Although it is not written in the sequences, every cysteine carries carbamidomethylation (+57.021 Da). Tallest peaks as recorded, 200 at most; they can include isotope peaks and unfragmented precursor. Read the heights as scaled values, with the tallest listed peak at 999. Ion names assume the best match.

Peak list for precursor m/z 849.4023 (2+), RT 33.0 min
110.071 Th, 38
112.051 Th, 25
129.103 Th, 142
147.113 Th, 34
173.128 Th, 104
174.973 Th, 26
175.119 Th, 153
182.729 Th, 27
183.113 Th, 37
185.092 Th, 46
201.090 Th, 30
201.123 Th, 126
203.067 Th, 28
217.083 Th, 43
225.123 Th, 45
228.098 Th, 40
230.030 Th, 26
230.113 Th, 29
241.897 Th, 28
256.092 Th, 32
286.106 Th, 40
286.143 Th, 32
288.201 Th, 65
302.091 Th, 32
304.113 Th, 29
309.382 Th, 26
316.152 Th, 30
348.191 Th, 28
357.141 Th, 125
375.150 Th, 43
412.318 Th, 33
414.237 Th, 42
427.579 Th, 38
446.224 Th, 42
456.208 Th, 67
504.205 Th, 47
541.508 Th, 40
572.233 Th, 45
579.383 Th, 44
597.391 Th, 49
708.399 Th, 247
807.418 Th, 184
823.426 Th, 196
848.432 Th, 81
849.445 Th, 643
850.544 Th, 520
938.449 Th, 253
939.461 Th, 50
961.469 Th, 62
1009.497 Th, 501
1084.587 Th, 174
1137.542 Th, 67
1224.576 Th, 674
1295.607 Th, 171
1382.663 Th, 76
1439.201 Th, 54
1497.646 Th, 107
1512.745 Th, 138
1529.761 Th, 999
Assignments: 175.119 = y1 +R, 288.201 = y2 +L, 708.399 = y6, 823.426 = y7 +D, 938.449 = y8 +D, 1009.497 = y9 +A, 1137.542 = y10 +Q, 1224.576 = y11 +S, 1295.607 = y12 +A, 1382.663 = y13 +S, 1497.646 = y14 +D, 201.123 = b2 +VT, 316.152 = b3 +D, 183.113 = b2-H2O, 456.208 = b5-H2O, 173.128 = a2, 203.067 = internal-DS, 304.113 = internal-TDS, 375.150 = internal-TDSA
Suggested sequence: VTDSASQADDTTAFLR 99%
PTMs: none; Elemental formula: C70H112N20O29; Monoisotopic mass: 1696.7904 Da; Intensity explained: 42%; Bonds covered: 11 of 15; Source protein: Ankyrin-3-like isoform X2 (LOC113218745, A0A7M7L6J7); Position in protein: 2-17; Protein's organism: Apis mellifera; Residues the ladder does not order: V1-T2, T11-F14

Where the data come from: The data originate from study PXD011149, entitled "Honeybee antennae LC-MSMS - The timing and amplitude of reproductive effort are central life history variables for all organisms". Source species: Apis mellifera. Nurse bee antennae homogenized in liquid nitrogen, urea/thiourea/CHAPS lysis, trypsin digestion, high pH reversed-phase fractionation into 7 fractions; nano-LC-MS/MS on Q Exactive HF with EASY-nLC 1200; label-free quantification in PEAKS. For digestion, trypsin was used.